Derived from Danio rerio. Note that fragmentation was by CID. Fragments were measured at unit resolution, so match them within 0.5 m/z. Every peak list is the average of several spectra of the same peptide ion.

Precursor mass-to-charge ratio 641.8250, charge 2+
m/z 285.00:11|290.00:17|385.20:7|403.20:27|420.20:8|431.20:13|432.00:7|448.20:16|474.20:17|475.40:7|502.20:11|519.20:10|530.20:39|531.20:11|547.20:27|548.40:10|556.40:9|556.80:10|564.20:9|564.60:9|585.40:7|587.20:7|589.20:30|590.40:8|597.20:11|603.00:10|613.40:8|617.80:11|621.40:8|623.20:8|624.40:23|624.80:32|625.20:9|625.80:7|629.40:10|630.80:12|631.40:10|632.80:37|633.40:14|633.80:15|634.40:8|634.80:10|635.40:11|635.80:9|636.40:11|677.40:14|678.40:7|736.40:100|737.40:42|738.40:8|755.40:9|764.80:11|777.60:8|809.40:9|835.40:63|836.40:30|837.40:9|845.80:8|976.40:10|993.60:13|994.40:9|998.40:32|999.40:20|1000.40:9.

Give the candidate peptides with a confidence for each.
  GNLYVFDALDR (confidence 0.99)

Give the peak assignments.
285.00 → b3
290.00 → y2
385.20 → y3-H2O
403.20 → y3
420.20 → a4
431.20 → b4-NH3
448.20 → b4
474.20 → y4
475.40 → y4 13C
530.20 → b5-NH3
531.20 → b5-NH3 13C
547.20 → b5
556.40 → y9++
589.20 → y5
613.40 → y10++
632.80 → precursor-H2O++
736.40 → y6
737.40 → y6 13C
809.40 → b7
835.40 → y7
836.40 → y7 13C
976.40 → b9-NH3
993.60 → b9
994.40 → b9 13C
998.40 → y8
999.40 → y8 13C

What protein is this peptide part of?
Carnitine O-palmitoyltransferase 2, mitochondrial (cpt2, Q5U3U3), residues 261 to 271.

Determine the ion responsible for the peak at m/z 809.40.
For m/z 809.40, the assignment is b7: the first 7 residues (GNLYVFD), charge 1+.

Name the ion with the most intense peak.
m/z 736.40 is due to y6, that is, the last 6 residues (FDALDR), charge 1+.

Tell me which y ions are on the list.
y2, y3, y4, y5, y6, y7, y8, y9 and y10.